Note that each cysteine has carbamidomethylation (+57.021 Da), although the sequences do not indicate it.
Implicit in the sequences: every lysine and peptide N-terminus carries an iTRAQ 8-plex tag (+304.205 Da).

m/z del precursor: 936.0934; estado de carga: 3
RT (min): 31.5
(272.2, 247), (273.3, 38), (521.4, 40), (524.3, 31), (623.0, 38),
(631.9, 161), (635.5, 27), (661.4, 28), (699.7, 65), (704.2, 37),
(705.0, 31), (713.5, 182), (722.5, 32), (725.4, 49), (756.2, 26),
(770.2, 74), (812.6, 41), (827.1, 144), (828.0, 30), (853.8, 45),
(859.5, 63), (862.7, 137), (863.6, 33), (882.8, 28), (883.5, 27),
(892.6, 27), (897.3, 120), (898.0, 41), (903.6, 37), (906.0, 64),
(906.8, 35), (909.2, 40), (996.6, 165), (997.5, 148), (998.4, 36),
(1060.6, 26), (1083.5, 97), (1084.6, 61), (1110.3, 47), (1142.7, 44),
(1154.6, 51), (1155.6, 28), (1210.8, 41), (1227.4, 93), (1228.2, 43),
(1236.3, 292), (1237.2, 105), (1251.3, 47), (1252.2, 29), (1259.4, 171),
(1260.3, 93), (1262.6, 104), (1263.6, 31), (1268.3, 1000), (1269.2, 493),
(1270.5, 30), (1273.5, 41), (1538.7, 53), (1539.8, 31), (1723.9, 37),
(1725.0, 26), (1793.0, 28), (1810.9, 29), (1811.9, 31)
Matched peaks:
m/z 272.2: y2
m/z 521.4: b2
m/z 524.3: y4
m/z 631.9: b9^2
m/z 635.5: b3
m/z 713.5: b10^2
m/z 722.5: b4
m/z 770.2: b11^2
m/z 827.1: b12^2
m/z 859.5: b5
m/z 862.7: b13^2
m/z 897.3: b14-H2O^2 or b14-NH3^2
m/z 906.0: b14^2
m/z 996.6: y8
m/z 1060.6: b7
m/z 1083.5: y9
m/z 1154.6: y10
m/z 1155.6: y10 iso1
m/z 1210.8: b19^2
m/z 1259.4: b20-H2O^2
m/z 1262.6: b9
m/z 1263.6: b9 iso1
m/z 1268.3: b20^2
m/z 1538.7: b11
m/z 1539.8: b11 iso1
m/z 1723.9: b13
m/z 1725.0: b13 iso1
m/z 1810.9: b14
m/z 1811.9: b14 iso1
Call: SENSHSNSDYINASPIM(ox)DHDPR - 99%
Modified residues: oxidation on M17; Formula: C108[13C]7H176N35[15N]O44S; Matched intensity: 58%; Backbone bonds with an ion: 14 of 21; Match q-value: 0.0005; Protein match: Receptor-type tyrosine-protein phosphatase N2 (Ptprn2, Q63475); Residues: 780-801; Order not fixed by the main ion series: S1-E2, S6-N7, S8-D9, P15-D18, P21-R22

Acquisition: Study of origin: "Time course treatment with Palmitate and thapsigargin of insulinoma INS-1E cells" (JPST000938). The origin of the sample is Rattus rattus. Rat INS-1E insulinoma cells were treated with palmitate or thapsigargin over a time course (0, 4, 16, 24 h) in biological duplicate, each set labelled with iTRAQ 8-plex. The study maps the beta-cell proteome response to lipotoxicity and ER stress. Sample conditions: material: INS-1E insulinoma cells; strain: INS-1E. Peptides were generated by digestion with trypsin. MS/MS on LTQ Orbitrap Velos, fragmentation by CID. Expect fragment mass errors of up to 0.5 m/z.